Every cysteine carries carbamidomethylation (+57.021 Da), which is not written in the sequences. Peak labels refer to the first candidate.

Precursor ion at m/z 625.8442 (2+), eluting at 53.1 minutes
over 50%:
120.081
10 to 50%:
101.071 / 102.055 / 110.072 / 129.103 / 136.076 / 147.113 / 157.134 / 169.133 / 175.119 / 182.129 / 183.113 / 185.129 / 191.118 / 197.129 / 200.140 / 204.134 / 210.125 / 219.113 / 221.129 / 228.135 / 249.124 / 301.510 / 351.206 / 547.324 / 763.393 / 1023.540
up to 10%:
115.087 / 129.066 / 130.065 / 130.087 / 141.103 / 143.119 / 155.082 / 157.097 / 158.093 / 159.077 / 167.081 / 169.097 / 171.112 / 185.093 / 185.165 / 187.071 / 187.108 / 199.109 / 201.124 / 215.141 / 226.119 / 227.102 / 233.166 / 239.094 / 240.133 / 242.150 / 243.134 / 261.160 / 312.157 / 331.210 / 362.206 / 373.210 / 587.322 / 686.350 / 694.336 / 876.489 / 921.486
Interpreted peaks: y1 147.113, y2 204.134, y3 351.206, y5 547.324, y7 763.393, y8 876.489, y9 1023.540, b2 228.135, y1-H2O 129.103, y1-NH3 130.087, y2-NH3 187.108, b2-H2O 210.125, b6-H2O 686.350, a1 101.071, a2 200.140, int. DPV 312.157, int. FLT 362.206, imm F 120.081
Likeliest peptide: QVFLTDPVFGK (prob. 99%)
Mods: none
Molecular formula: C60H91N13O16
Calculated monoisotopic mass: 1249.6707 Da
Intensity explained: 43%
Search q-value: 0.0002
Residues the ladder does not order: Q1-V2, T5-D6, P7-V8

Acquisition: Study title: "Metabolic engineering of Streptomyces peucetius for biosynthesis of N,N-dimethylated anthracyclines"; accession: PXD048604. Source organism: Streptomyces peucetius subsp. caesius. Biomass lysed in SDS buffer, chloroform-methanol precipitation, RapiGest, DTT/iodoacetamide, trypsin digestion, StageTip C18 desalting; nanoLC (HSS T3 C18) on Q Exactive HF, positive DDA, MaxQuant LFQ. Enzyme: trypsin. The measurements used Q Exactive HF as the mass spectrometer and HCD for fragmentation.